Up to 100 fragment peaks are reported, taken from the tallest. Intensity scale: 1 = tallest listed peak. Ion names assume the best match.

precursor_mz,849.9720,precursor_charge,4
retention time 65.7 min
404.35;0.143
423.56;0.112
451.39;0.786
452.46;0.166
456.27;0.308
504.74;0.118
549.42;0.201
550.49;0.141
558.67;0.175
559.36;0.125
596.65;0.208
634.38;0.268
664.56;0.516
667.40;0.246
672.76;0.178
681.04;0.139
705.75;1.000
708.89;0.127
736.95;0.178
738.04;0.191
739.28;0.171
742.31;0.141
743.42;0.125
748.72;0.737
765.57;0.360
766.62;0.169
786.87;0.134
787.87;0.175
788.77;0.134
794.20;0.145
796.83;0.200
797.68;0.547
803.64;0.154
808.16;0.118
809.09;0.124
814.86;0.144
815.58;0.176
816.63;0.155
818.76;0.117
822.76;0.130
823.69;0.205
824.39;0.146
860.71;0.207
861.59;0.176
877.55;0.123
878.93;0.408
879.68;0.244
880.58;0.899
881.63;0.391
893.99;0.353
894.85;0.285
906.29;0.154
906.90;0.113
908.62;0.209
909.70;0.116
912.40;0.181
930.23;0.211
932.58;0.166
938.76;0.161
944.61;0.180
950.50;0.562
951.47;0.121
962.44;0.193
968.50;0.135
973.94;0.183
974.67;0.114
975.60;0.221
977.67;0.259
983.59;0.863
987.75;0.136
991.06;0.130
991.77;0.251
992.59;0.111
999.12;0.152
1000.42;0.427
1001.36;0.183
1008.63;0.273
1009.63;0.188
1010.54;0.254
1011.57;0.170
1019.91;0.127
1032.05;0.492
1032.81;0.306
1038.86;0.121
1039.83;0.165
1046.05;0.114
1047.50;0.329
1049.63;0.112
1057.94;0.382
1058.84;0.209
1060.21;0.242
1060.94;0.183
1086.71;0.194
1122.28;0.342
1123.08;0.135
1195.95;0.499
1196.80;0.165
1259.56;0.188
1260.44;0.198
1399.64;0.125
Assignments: y1 +K[+304.2054] (451.39) | y3 +NV (664.56) | y4 +T (765.57) | b6 (932.58) | b7 +D (1047.50) | b11(2+) (893.99) | b13(2+) +LV (1000.42) | b14(2+) +D (1057.94) | b14(3+) (705.75) | b15(2+) +E (1122.28) | b15(3+) (748.72) | b16(2+) +F (1195.95) | y1 isotope (452.46) | y4 isotope (766.62)
Best match: [+304.2054]-LGIQTDDK[+304.2054]GHILVDEFQNTNVK[+304.2054]
Posterior probability: 0.90
Intensity explained: 26%
Precursor neutral mass: 3395.859 Da
Residues the ladder does not order: L1-D6, K8-I11, L12-V13, Q17-N18, N20-V21

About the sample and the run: The sample derives from Rattus rattus. Conditions of this sample: material: INS-1E insulinoma cells; strain: INS-1E. Digestion: trypsin. Recorded with CID fragmentation (instrument: LTQ Orbitrap Velos). Fragment m/z values are accurate only to about 0.5.